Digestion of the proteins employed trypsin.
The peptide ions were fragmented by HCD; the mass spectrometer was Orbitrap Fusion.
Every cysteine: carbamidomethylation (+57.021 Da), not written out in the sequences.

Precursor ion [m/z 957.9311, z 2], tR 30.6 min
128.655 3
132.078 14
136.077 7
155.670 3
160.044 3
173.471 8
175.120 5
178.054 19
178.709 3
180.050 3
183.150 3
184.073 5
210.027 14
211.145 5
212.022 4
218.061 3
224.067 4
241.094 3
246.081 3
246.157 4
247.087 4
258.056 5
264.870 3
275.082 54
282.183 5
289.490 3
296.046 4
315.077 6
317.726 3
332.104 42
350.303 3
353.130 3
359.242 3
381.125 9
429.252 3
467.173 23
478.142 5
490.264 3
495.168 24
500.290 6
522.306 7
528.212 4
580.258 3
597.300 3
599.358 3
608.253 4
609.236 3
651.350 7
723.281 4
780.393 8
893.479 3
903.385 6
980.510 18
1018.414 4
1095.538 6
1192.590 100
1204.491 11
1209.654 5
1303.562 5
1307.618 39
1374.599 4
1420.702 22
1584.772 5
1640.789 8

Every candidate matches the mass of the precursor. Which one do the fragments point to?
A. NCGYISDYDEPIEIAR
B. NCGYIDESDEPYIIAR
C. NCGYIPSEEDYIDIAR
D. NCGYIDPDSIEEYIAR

It is D, NCGYIDPDSIEEYIAR. b and y ions matched in the spectrum: 10 for A, 12 for B, 10 for C and 18 for D.

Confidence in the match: confident, 99%
Fragment matches: 1192.590 [y10], 275.082 [b2], 332.104 [b3], 1307.618 [y11], 495.168 [b4], 467.173 [a4], 1420.702 [y12], 980.510 [y8], 381.125 [internal CGY], 1640.789 [y14], 780.393 [y6], 136.077 [imm. Y], 522.306 [y4], 651.350 [y5], 1095.538 [y9], 315.077 [b3-NH3], 175.120 [y1], 258.056 [b2-NH3], 478.142 [b4-NH3], 723.281 [b6], 247.087 [a2], 246.157 [y2], 608.253 [b5], 893.479 [y7], 359.242 [y3], 580.258 [a5], 218.061 [internal CG]